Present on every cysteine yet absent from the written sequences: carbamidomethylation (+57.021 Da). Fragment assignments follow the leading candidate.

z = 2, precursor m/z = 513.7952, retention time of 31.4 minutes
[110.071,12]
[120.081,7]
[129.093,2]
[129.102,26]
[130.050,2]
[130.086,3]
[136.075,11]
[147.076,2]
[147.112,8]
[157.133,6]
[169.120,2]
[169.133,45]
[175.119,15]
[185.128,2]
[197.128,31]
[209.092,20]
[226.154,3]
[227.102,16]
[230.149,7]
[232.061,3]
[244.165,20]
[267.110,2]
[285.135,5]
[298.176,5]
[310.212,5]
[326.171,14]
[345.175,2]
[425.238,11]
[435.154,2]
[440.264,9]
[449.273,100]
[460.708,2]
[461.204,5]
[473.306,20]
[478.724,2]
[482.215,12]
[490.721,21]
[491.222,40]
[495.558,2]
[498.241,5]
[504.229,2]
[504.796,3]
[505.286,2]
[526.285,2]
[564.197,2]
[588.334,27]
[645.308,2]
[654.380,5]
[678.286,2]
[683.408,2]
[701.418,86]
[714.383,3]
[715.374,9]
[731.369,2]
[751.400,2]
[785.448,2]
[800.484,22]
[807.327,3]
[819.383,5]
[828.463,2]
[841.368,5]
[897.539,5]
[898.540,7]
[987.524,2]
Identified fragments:
y8^2+ 449.273
y6 701.418
int(PV-28) 169.133
int(PV) 197.128
y5 588.334
y1-18 129.102
y7 800.484
y2 244.165
b2-18 209.092
y4 473.306
b2 227.102
b3 326.171
int(PVLD) 425.238
y8-18^2+ 440.264
y1 147.112
int(TK) 230.149
int(PVLDTK) 654.380
a3 298.176
int(PVL) 310.212
y8 897.539
y2-18 226.154
y1-17 130.086
int(DTK) 345.175
y6-18 683.408
p-17^2+ 505.286
b1 130.050
int(PVLDT) 526.285
Putative IDs:
#1 (ac)-SPVLDTKPK (confident, 99%)
PTMs: acetylation on the N-terminus | Chemical formula: C46H79N11O15 | Monoisotopic mass: 1025.5757 Da | Cleavages seen: 7 of 8 | Residues whose order the peaks leave open: T6-K7

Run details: The sample material stems from Homo sapiens. Proteins were cut into peptides with trypsin. Fragmentation was done with HCD.